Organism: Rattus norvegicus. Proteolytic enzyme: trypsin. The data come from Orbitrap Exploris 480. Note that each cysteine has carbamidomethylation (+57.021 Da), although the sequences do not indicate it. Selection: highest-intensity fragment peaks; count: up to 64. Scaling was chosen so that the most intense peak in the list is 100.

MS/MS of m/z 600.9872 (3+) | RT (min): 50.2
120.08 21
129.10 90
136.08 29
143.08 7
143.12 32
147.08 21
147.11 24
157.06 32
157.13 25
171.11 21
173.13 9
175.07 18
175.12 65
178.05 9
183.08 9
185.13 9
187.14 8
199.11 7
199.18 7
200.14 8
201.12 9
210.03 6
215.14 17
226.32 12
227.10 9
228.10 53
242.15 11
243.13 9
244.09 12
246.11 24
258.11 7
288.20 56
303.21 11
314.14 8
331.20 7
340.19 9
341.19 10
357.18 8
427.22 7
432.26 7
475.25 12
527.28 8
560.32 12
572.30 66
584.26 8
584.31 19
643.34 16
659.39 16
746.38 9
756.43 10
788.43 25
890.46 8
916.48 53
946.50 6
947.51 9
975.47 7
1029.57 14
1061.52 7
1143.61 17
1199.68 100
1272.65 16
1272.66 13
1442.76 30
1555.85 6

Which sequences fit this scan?
1) SSAIGIENIQEVQEKR - 99%

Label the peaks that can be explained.
143.12 internal IG-CO
147.08 a2
157.06 b2-H2O
157.13 internal AI-CO
171.11 internal IG
175.07 b2
175.12 y1
185.13 internal AI
215.14 internal IE-CO
228.10 b3-H2O
242.15 internal IQ
243.13 internal IE
244.09 internal EN
246.11 b3
258.11 internal QE
303.21 y2
357.18 internal IEN
432.26 y3
560.32 y4
572.30 y9++
659.39 y5
788.43 y6
916.48 y7
1029.57 y8
1143.61 y9
1272.65 y10
1442.76 y12
1555.85 y13

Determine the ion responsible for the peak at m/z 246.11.
The m/z 246.11 peak is b3, meaning the first 3 residues (SSA), charge 1+.